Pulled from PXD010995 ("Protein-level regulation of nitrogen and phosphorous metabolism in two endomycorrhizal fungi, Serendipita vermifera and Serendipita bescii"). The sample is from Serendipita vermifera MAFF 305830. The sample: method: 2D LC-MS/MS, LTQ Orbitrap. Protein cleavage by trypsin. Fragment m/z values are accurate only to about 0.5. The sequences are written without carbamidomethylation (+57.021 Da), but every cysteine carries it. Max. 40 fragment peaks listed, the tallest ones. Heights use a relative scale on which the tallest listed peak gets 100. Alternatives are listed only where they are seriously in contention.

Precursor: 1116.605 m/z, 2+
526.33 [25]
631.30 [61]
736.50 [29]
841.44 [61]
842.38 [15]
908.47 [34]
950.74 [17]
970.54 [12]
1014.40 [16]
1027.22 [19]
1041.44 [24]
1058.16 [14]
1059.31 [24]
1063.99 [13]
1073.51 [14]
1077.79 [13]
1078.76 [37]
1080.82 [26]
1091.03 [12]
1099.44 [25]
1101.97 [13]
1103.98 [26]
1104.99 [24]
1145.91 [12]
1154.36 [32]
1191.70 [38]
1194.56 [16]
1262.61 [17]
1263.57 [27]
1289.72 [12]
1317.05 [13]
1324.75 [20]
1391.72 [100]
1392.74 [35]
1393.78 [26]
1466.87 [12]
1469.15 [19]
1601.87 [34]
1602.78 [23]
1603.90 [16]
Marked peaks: 631.30: y6, 841.44: y8, 842.38: y8 M+1, 908.47: b8, 970.54: y9, 1041.44: y10, 1058.16: y20-H2O²⁺, 1078.76: b10, 1191.70: b11, 1262.61: b12, 1324.75: y13, 1391.72: b13, 1392.74: b13 M+1, 1601.87: b15, 1602.78: b15 M+1
Putative peptide: VHLVMQSIGIIAEPIPEAEVS
Assignment confidence: high, 90%
Next best: n/a
Explained intensity: 52%
Cleavages seen: 6 of 20
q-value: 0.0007
Taxon: Serendipita vermifera
Precursor neutral mass: 2231.195 Da